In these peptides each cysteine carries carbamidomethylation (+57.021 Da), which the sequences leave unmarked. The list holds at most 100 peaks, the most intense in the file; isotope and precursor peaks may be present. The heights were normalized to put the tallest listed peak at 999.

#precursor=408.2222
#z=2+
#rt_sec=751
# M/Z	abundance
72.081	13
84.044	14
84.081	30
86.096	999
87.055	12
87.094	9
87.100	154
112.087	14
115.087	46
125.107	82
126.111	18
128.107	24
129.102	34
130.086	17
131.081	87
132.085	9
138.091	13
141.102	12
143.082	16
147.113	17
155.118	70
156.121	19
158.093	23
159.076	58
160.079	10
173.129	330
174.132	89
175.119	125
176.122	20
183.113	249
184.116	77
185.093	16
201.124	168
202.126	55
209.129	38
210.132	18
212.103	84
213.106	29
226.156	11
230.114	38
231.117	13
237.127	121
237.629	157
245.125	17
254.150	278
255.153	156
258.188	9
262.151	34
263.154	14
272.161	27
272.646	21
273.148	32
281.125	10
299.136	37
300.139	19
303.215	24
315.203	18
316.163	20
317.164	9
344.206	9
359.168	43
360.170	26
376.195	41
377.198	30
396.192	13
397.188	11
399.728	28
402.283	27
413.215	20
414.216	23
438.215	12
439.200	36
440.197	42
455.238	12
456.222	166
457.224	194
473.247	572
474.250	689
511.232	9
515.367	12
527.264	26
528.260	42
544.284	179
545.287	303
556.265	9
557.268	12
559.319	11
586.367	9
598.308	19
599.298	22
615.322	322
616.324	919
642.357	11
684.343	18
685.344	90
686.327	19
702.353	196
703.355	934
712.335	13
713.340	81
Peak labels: 86.10 imm(L/I), 87.06 imm(N), 87.10 imm(L/I) iso1, 112.09 imm(R-NH3), 115.09 AA-CO internal, 131.08 SA-CO internal, 132.09 SA-CO internal iso1, 143.08 AA internal, 158.09 y1-NH3, 159.08 SA internal, 160.08 SA internal iso1, 173.13 a2, 174.13 a2 iso1, 175.12 y1, 176.12 y1 iso1, 183.11 b2-H2O, 184.12 b2-H2O iso1, 201.12 b2, 202.13 b2 iso1, 212.10 PN internal, 213.11 PN internal iso1, 230.11 SAA internal, 231.12 SAA internal iso1, 237.13 y4++, 245.13 y2-NH3, 254.15 b3-H2O, 262.15 y2, 263.15 y2 iso1, 272.16 b3, 272.65 y5++, 281.13 PNS-H2O internal, 299.14 PNS internal, 359.17 y3-NH3, 376.20 y3, 455.24 y4-H2O, 456.22 y4-NH3, 473.25 y4, 544.28 y5, 615.32 y6, 684.34 y7-H2O, 702.35 y7
ID: LSAAPNSR
Confidence: 0.99
Calculated monoisotopic mass: 814.4297 Da | Backbone bonds with an ion: 7 of 7 | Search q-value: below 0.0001

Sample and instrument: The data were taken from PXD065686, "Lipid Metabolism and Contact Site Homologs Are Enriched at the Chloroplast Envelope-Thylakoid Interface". The sample was taken from Lathyrus oleraceus. Recorded for this sample: material: chloroplast membrane fraction; extract: sucrose gradient membrane fraction, in-gel tryptic digest. Proteins were digested with trypsin. The data come from Orbitrap Eclipse.